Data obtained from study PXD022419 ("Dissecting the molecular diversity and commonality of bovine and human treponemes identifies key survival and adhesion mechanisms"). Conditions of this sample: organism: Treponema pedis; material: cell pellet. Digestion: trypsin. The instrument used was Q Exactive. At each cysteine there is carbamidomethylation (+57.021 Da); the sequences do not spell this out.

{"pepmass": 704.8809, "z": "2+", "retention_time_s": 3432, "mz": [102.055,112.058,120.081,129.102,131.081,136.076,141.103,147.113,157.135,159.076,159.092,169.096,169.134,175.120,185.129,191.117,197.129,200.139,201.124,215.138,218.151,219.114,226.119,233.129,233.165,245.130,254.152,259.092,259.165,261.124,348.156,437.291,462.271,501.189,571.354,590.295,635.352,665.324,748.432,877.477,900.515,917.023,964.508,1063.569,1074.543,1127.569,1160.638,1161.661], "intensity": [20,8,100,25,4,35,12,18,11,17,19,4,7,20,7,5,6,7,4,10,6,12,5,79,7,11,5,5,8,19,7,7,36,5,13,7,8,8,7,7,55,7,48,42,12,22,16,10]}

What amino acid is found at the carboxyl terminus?
Arginine, written R.

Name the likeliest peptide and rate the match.
IAPYSEILM(ox)LSR [99%]

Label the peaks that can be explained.
900.515 (y8-CH4SO) | 964.508 (y8) | 1063.569 (y9-CH4SO) | 136.076 (imm. Y) | 1127.569 (y9) | 102.055 (imm. E) | 175.120 (y1) | 571.354 (y5-CH4SO) | 157.135 (a2) | 635.352 (y5) | 185.129 (b2) | 748.432 (y6) | 348.156 (int. PYS) | 877.477 (y7)

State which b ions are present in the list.
b2.